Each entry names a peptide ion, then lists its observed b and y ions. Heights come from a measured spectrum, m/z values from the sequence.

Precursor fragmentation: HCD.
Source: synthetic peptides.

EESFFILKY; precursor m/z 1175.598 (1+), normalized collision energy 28
259.092 : 8 (b2), 310.176 : 38 (y2), 346.124 : 15 (b3), 423.260 : 39 (y3)
493.193 : 41 (b4), 536.344 : 31 (y4), 640.261 : 100 (b5), 683.413 : 22 (y5)
753.345 : 88 (b6), 830.481 : 6 (y6), 866.429 : 35 (b7), 917.513 : 16 (y7)
994.524 : 12 (b8), 1046.556 : 3 (y8)

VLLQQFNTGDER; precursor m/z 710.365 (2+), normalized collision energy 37
175.119 : 22 (y1), 213.160 : 75 (b2), 304.162 : 100 (y2), 326.244 : 8 (b3)
419.188 : 4 (y3), 454.302 : 2 (b4), 476.210 : 14 (y4), 577.258 : 16 (y5)
691.301 : 28 (y6), 838.369 : 50 (y7), 966.428 : 46 (y8), 1094.486 : 29 (y9)
1207.570 : 23 (y10), 1320.654 : 2 (y11)

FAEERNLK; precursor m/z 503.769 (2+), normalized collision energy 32
147.113 : 38 (y1), 219.113 : 37 (b2), 260.197 : 9 (y2), 330.195 : 5 (y5(2+))
348.155 : 4 (b3), 374.175 : 3 (b6(2+)), 374.240 : 5 (y3), 394.717 : 11 (y6(2+))
430.235 : 41 (y7(2+)), 530.341 : 18 (y4), 633.299 : 9 (b5), 659.383 : 44 (y5)
747.342 : 31 (b6), 788.426 : 100 (y6), 859.463 : 95 (y7)

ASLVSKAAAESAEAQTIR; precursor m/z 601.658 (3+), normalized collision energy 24
159.076 : 16 (b2), 175.119 : 12 (y1), 259.158 : 2 (y4(2+)), 272.160 : 12 (b3)
288.203 : 10 (y2), 294.677 : 4 (y5(2+)), 359.198 : 10 (y6(2+)), 364.719 : 1 (b8(2+))
371.229 : 16 (b4), 389.251 : 23 (y3), 394.717 : 8 (y7(2+)), 400.237 : 3 (b9(2+))
438.233 : 12 (y8(2+)), 458.261 : 4 (b5), 464.759 : 13 (b10(2+)), 502.754 : 3 (y9(2+))
508.275 : 17 (b11(2+)), 517.309 : 41 (y4), 538.273 : 2 (y10(2+)), 543.793 : 7 (b12(2+))
586.356 : 2 (b6), 588.346 : 73 (y5), 608.314 : 18 (b13(2+)), 609.310 : 2 (y12(2+))
643.833 : 6 (b14(2+)), 673.357 : 7 (y13(2+)), 707.862 : 12 (b15(2+)), 716.873 : 48 (y14(2+))
717.389 : 100 (y6), 728.430 : 11 (b8), 758.386 : 5 (b16(2+)), 766.407 : 47 (y15(2+))
788.426 : 23 (y7), 799.467 : 11 (b9), 814.928 : 1 (b17(2+)), 822.949 : 24 (y16(2+))
866.465 : 5 (y17(2+)), 875.458 : 25 (y8), 928.510 : 17 (b10), 1004.501 : 4 (y9)
1015.542 : 8 (b11), 1075.538 : 2 (y10), 1086.579 : 6 (b12), 1215.622 : 2 (b13)
1217.612 : 1 (y12)

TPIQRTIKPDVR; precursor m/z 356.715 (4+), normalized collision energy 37
175.119 : 16 (y1), 243.637 : 9 (y4(2+)), 274.187 : 100 (y2), 298.679 : 2 (b5(2+))
389.214 : 11 (y3), 409.251 : 1 (y10(3+)), 486.267 : 21 (y4), 556.830 : 4 (y9(2+))
596.352 : 3 (b5), 613.372 : 4 (y10(2+)), 614.362 : 4 (y5), 727.446 : 1 (y6)
828.494 : 1 (y7)

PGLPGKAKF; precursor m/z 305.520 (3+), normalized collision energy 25
155.081 : 28 (b2), 166.086 : 14 (y1), 183.113 : 2 (y3(2+)), 247.160 : 2 (y4(2+))
268.166 : 33 (b3), 275.671 : 2 (y5(2+)), 294.181 : 7 (y2), 311.190 : 2 (b7(2+))
324.197 : 100 (y6(2+)), 365.218 : 17 (y3), 375.237 : 3 (b8(2+)), 380.739 : 3 (y7(2+))
409.250 : 7 (y8(2+)), 422.240 : 5 (b5), 493.313 : 4 (y4), 550.335 : 8 (y5)
647.388 : 22 (y6)

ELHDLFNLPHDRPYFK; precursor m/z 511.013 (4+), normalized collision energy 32
147.113 : 7 (y1), 243.134 : 1 (b2), 294.181 : 4 (y2), 321.500 : 1 (y7(3+))
353.851 : 16 (y8(3+)), 380.193 : 5 (b3), 391.545 : 1 (y9(3+)), 413.216 : 3 (y6(2+))
435.211 : 1 (b7(2+)), 481.746 : 37 (y7(2+)), 495.220 : 10 (b4), 530.272 : 100 (y8(2+))
554.297 : 3 (y4), 586.814 : 6 (y9(2+)), 600.306 : 7 (y14(3+)), 608.304 : 12 (b5)
632.313 : 1 (b15(3+)), 643.836 : 7 (y10(2+)), 710.398 : 5 (y5), 717.370 : 4 (y11(2+))
755.372 : 7 (b6), 825.425 : 9 (y6), 869.415 : 9 (b7), 962.484 : 4 (y7)
1059.537 : 4 (y8)

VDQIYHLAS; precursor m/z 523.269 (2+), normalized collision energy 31
106.050 : 33 (y1), 177.087 : 17 (y2), 215.103 : 100 (b2), 290.171 : 5 (y3)
343.161 : 80 (b3), 378.687 : 27 (b6(2+)), 416.222 : 3 (y7(2+)), 427.230 : 68 (y4)
435.229 : 11 (b7(2+)), 456.245 : 10 (b4), 590.293 : 73 (y5), 619.309 : 4 (b5)
703.377 : 40 (y6), 756.367 : 34 (b6), 831.436 : 32 (y7), 869.452 : 16 (b7)
940.489 : 8 (b8), 946.463 : 82 (y8)

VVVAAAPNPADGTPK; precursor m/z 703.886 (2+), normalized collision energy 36
147.113 : 2 (y1), 199.144 : 100 (b2), 244.166 : 22 (y2), 298.213 : 32 (b3)
345.213 : 4 (y3), 369.250 : 16 (b4), 402.235 : 17 (y4), 440.287 : 9 (b5)
448.727 : 8 (y9(2+)), 484.246 : 2 (y10(2+)), 511.324 : 2 (b6), 517.262 : 10 (y5)
588.299 : 1 (y6), 685.352 : 55 (y7), 799.394 : 7 (y8), 896.447 : 79 (y9)
967.484 : 22 (y10), 1038.521 : 15 (y11), 1109.559 : 14 (y12), 1208.627 : 7 (y13)

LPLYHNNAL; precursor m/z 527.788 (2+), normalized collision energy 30
132.102 : 23 (y1), 203.139 : 16 (y2), 211.144 : 60 (b2), 317.182 : 5 (y3)
324.228 : 8 (b3), 369.700 : 8 (b6(2+)), 426.722 : 59 (b7(2+)), 462.240 : 33 (b8(2+))
471.246 : 100 (y8(2+)), 568.284 : 14 (y5), 624.350 : 4 (b5), 731.347 : 20 (y6)
844.431 : 30 (y7), 852.436 : 11 (b7), 923.473 : 13 (b8), 941.484 : 41 (y8)

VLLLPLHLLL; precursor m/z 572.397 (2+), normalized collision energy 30
132.102 : 10 (y1), 213.160 : 100 (b2), 245.186 : 5 (y2), 326.244 : 58 (b3)
353.237 : 4 (y6(2+)), 439.328 : 4 (b4), 495.329 : 14 (y4), 705.466 : 72 (y6)
786.524 : 4 (b7), 818.550 : 32 (y7), 899.608 : 4 (b8), 931.634 : 37 (y8)
1044.718 : 3 (y9)

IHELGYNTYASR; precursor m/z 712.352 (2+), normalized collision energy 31
175.119 : 4 (y1), 251.150 : 77 (b2), 262.151 : 2 (y2), 333.188 : 3 (y3)
380.193 : 58 (b3), 493.277 : 5 (b4), 496.251 : 3 (y4), 550.298 : 3 (b5)
597.299 : 4 (y5), 655.810 : 70 (y11(2+)), 711.342 : 10 (y6), 713.362 : 2 (b6)
874.405 : 11 (y7), 928.452 : 1 (b8), 931.427 : 54 (y8), 1044.511 : 67 (y9)
1173.553 : 100 (y10), 1310.612 : 2 (y11)

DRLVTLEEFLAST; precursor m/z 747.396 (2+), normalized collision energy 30
120.066 : 15 (y1), 207.098 : 38 (y2), 278.135 : 5 (y3), 385.219 : 3 (b3)
391.219 : 2 (y4), 414.235 : 8 (b7(2+)), 478.756 : 33 (b8(2+)), 484.288 : 17 (b4)
538.287 : 11 (y5), 552.290 : 23 (b9(2+)), 585.336 : 8 (b5), 608.832 : 9 (b10(2+))
644.351 : 2 (b11(2+)), 698.420 : 17 (b6), 827.462 : 24 (b7), 956.505 : 99 (b8)
1103.573 : 100 (b9), 1216.657 : 50 (b10), 1287.694 : 47 (b11)